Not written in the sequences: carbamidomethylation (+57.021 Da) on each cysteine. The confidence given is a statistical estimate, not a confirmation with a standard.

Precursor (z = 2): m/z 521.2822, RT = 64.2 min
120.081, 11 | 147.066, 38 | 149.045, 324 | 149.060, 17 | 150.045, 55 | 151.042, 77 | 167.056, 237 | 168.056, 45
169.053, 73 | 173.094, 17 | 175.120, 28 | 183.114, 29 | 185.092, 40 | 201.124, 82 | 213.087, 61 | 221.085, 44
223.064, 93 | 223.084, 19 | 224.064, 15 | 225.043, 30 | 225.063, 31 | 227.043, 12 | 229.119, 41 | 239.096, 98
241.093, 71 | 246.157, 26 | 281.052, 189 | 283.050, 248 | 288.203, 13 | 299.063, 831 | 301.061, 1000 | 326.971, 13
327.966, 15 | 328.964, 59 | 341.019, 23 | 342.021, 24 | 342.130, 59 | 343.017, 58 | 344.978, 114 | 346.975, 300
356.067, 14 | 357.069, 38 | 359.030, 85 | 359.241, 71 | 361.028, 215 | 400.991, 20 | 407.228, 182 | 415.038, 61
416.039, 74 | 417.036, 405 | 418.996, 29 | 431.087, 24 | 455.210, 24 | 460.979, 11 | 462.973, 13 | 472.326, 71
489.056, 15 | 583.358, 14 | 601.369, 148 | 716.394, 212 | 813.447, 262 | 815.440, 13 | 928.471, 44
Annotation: 175.120 -> y_1, 246.157 -> y_2, 359.241 -> y_3, 472.326 -> y_4, 601.369 -> y_5, 716.394 -> y_6, 813.447 -> y_7, 407.228 -> y_7++, 928.471 -> y_8, 229.119 -> b_2, 583.358 -> y_5-H2O, 201.124 -> a_2
Best match: IDPDEIIAR, high, 99%
PTMs: none
Elemental formula: C45H76N12O16
Explained intensity: 18%
Bond coverage: 8 of 8
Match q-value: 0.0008
Stretches of unproven order: none

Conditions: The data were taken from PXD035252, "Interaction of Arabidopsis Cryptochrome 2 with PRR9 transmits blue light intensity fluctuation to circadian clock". Organism: Arabidopsis thaliana. Two-week-old PRR9:PRR9-GFP seedlings, 5 h blue light; GFP-Trap immunoprecipitation, on-bead trypsin digestion; 20 cm EASY-Spray C18 nanoLC, 75 min gradient; Orbitrap Fusion Lumos DDA with HCD; Proteome Discoverer 2.4 with phosphorylation as variable modification. Sample details: genotype: PRR9:PRR9-GFP transgenic; material: seedlings; treatment: blue light 40 µmol m-2 s-1; time: 5 h blue light from ZT0 (ZT5); medium: MS medium with 3% sucrose; extract: GFP-Trap immunoprecipitation of PRR9-GFP, on-bead trypsin digest. enzyme=trypsin. Instrument = Orbitrap Fusion Lumos; fragmentation = HCD.